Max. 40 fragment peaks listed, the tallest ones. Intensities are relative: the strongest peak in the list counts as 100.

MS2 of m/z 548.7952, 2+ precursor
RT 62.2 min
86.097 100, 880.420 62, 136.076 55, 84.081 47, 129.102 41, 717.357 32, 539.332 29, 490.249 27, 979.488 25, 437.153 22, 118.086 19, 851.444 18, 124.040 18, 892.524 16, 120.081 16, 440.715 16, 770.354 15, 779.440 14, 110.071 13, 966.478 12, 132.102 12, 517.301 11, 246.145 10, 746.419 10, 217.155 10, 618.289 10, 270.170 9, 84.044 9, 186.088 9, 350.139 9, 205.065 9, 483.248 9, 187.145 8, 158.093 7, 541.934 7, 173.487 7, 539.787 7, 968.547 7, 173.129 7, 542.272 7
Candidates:
1. GM[Oxidation]LTRLYNI [0.99]
Modified residues: oxidation on M2; Molecular formula: C48H81N13O14S; Calculated monoisotopic mass: 1095.5747 Da; Error: +1.1 ppm; Intensity explained: 32%; Protein match: Nck-associated protein 1 (NCKAP1, Q9Y2A7); Species: Homo sapiens; Neutral mass: 1095.576 Da
What each peak is: y1 132.102 | y2 246.145 | y6 779.440 | y7 892.524 | b2 205.065 | b7 851.444 | b8^2 483.248 | precursor-H2O^2 539.787 | immonium L/I 86.097 | immonium Y 136.076

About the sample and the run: The specimen is from Homo sapiens. HLA-I complexes from SK-N-MC/HLA-A*02:01 cells were immunoprecipitated (bb7.2 then w6/32) and acid-eluted. Peptides were fractionated on monolithic C18 RP-HPLC into pools, then analysed label-free on an Orbitrap Fusion. Experimental condition: run type: fraction series; strain: SK-N-MC expressing HLA-A*02:01; material: cells; health: Ewing sarcoma; treatment: interferon gamma; dose: 100 IU/mL; time: 24 h; extract: HLA class I peptides (bb7.2 immunoprecipitation); fraction: 7. Undigested sample; no protease applied. The measurements used Orbitrap Fusion as the mass spectrometer and HCD for fragmentation.